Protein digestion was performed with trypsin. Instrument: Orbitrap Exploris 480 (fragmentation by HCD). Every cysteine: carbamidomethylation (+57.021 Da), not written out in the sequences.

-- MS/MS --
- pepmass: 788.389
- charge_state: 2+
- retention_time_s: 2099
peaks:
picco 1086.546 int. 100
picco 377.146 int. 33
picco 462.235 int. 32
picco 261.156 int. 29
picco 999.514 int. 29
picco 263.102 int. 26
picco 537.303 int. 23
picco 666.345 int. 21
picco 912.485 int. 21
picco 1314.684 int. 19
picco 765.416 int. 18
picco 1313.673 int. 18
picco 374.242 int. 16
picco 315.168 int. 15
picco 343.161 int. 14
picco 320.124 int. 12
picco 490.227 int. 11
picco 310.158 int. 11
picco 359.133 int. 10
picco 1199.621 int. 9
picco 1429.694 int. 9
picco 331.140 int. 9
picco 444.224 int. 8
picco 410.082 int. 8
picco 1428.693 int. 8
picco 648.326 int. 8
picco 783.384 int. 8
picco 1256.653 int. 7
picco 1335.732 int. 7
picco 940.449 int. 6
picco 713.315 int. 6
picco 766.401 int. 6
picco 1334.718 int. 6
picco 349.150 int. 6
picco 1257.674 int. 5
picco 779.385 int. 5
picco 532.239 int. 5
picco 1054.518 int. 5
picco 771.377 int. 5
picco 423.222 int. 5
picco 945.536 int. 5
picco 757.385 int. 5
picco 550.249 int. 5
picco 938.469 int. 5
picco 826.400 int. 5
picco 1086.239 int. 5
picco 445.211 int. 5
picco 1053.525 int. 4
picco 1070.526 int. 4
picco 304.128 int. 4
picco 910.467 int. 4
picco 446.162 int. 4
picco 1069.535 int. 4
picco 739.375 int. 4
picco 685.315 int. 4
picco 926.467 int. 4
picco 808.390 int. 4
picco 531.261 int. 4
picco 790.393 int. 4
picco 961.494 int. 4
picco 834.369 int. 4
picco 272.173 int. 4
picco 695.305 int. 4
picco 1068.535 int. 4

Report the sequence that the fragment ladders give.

Neutral mass 1574.763 Da (precursor m/z 788.389, 2+).

Reading the y ions from the C-terminus, with water plus a proton (19.018) as the start:
y2 261.156: +242.138 = a gap consistent with E + L/I, or K + N
y3 374.242: +113.086 = L/I
y4 537.303: +163.061 = Y
y5 666.345: +129.042 = E
y6 765.416: +99.071 = V
y7 912.485: +147.069 = F
y8 999.514: +87.029 = S
y9 1086.546: +87.032 = S
y10 1199.621: +113.075 = L/I
y11 1256.653: +57.032 = G
y12 1313.673: +57.020 = G
y13 1428.693: +115.020 = D
Delta (MH+ - last y): 147.08 = F

Start at 1.007 (a proton) and follow the b series from the N-terminus:
b2 263.102: +262.095 = a gap consistent with D + F, or M + M
b3 320.124: +57.022 = G
b4 377.146: +57.022 = G
b5 490.227: +113.081 = L/I

Partial sequence: FDGGLSSFVEYL{242.138}. I and L are not distinguished.

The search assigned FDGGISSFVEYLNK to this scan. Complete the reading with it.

- NK: calculated 242.138, observed 242.138
Its calculated mass is 1574.762 Da, and the precursor gives 1574.763.

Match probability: 0.99
Fragment annotation: 261.156 = y2+ | 263.102 = b2+ | 315.168 = internal-GGIS | 320.124 = b3+ | 343.161 = internal-DGGI | 349.150 = a4+ | 359.133 = b4-H2O+ | 374.242 = y3+ | 377.146 = b4+ | 462.235 = a5+ | 490.227 = b5+ | 537.303 = y4+ | 666.345 = y5+ | 765.416 = y6+ | 779.385 = parent-H2O++ | 912.485 = y7+ | 999.514 = y8+ | 1068.535 = y9-H2O+ | 1069.535 = y9-H2O+ isotope | 1086.546 = y9+ | 1199.621 = y10+ | 1256.653 = y11+ | 1313.673 = y12+ | 1314.684 = y12+ isotope | 1428.693 = y13+ | 1429.694 = y13+ isotope